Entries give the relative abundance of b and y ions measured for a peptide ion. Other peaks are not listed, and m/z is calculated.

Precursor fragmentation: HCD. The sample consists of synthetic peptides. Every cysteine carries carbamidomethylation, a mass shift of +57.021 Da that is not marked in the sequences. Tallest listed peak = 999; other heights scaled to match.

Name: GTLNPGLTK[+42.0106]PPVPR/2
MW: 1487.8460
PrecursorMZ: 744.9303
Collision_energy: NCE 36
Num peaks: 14
159.0764 70 b2
175.1190 30 y1
272.1717 130 y2
386.2034 10 b4
468.2929 60 y4
552.3322 130 y10^2+
565.3456 729 y5
653.3617 10 b7
735.4512 210 y6
836.4988 440 y7
949.5829 160 y8
1006.6044 330 y9
1103.6571 999 y10
1217.7001 90 y11

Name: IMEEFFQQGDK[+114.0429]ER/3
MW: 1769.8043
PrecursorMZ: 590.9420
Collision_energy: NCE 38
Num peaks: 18
175.1190 230 y1
245.1318 170 b2
304.1616 110 y2
331.1668 40 y4^2+
359.6776 10 y5^2+
374.1744 70 b3
503.2170 60 b4
546.2994 440 y3
561.2703 20 y8^2+
650.2854 40 b5
661.3264 190 y4
718.3478 999 y5
829.3674 330 y12^2+
846.4064 659 y6
974.4650 430 y7
1121.5334 350 y8
1268.6018 100 y9
1397.6444 30 y10

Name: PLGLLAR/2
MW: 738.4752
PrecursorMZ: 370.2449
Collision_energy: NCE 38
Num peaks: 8
175.1190 619 y1
211.1441 110 b2
246.1561 100 y2
268.1656 90 b3
359.2401 110 y3
472.3242 50 y4
529.3456 999 y5
642.4297 599 y6

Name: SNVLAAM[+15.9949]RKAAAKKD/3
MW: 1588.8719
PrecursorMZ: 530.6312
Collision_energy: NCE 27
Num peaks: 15
202.0822 611 b2
262.1397 104 y2
301.1506 343 b3
414.2347 60 b4
485.2718 30 b5
517.7924 15 y9^2+
529.7924 30 b10^2+
532.3090 30 y5
553.3110 194 y10^2+
588.8295 611 y11^2+
600.8295 15 b12^2+
603.3461 45 y6
645.3715 999 y12^2+
664.8770 119 b13^2+
694.9058 432 y13^2+

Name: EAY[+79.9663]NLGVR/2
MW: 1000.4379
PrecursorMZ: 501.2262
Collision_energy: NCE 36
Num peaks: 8
175.1190 500 y1
201.0870 50 b2
274.1874 180 y2
331.2088 999 y3
444.2929 500 y4
558.3358 500 y5
801.3655 350 y6
872.4026 90 y7

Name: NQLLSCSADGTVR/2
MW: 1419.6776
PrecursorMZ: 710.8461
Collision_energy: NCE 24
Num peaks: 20
175.1190 50 y1
243.1088 799 b2
274.1874 20 y2
356.1928 679 b3
375.2350 20 y3
432.2565 110 y4
469.2769 200 b4
533.2533 20 y10^2+
547.2834 70 y5
556.3090 80 b5
589.7953 30 y11^2+
618.3206 90 y6
653.8246 20 y12^2+
705.3526 180 y7
865.3832 280 y8
874.4088 10 b8
952.4153 999 y9
989.4357 20 b9
1065.4994 659 y10
1178.5834 370 y11